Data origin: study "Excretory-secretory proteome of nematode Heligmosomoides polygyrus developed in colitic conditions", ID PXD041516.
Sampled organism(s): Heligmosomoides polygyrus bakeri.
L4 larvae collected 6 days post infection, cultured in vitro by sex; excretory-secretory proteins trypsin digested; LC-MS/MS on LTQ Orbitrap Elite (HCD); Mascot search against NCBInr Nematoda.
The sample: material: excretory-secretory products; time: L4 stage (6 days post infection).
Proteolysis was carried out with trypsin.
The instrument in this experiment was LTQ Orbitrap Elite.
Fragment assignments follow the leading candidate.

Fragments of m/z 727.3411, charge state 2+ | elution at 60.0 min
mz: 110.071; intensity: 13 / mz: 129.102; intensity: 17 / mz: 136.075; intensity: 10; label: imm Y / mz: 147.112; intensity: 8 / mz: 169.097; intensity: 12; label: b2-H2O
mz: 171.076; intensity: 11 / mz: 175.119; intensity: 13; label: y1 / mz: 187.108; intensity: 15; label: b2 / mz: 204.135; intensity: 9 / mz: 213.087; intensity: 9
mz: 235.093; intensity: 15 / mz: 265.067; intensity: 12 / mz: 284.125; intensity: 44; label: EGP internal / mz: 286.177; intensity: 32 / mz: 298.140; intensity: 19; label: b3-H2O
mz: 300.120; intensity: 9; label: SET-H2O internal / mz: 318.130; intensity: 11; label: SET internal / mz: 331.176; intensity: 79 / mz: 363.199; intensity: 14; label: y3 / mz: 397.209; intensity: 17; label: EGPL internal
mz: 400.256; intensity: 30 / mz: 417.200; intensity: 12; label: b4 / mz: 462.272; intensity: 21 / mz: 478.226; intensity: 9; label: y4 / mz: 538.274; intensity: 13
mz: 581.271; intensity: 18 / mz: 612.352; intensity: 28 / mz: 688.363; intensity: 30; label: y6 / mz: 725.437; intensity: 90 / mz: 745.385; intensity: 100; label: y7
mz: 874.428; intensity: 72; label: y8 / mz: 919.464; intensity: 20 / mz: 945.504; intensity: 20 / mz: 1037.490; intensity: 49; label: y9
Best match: VSETYEGPLDSTR
Assignment confidence: confident
Elemental formula: C61H96N16O25
Calculated monoisotopic mass: 1452.6733 Da
Precursor error: -3.9 ppm
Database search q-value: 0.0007
Residues the ladder does not order: V1-S2, E3-T4, P8-L9, S11-T12